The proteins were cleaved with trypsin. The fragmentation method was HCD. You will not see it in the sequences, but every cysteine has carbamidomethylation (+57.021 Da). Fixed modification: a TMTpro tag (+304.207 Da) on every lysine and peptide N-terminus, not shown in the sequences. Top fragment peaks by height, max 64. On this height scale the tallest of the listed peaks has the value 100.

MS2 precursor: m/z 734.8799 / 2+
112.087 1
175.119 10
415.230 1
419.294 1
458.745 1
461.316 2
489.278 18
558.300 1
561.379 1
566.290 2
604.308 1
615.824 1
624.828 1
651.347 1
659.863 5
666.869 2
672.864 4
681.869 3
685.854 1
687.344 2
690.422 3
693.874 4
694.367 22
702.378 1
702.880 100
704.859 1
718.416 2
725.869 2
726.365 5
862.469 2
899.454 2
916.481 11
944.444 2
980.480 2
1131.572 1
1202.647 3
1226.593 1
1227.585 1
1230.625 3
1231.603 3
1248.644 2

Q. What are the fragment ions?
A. 112.09 imm(R-NH3), 175.12 y1, 461.32 b1, 489.28 y4, 561.38 a2, 604.31 y5, 687.34 y6-CH4SO, 690.42 a3, 702.88 precursor-CH4SO++, 718.42 b3, 725.87 precursor-H2O++, 726.37 precursor-NH3++, 916.48 b5-CH4SO, 944.44 y8-CH4SO, 980.48 b5, 1131.57 b7-CH4SO

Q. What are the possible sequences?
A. RQEM[Oxidation]DSQVR
Conf.: 99%

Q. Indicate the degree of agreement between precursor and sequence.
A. The theoretical value, m/z 734.8785, yields a relative error of +1.9 ppm.

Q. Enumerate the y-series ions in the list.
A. y1, y4 and y5.

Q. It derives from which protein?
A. Huntingtin-interacting protein 1 (HIP1, O00291, Homo sapiens), residues 978 to 986.

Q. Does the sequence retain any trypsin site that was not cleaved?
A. 1; cleavage was missed after R1.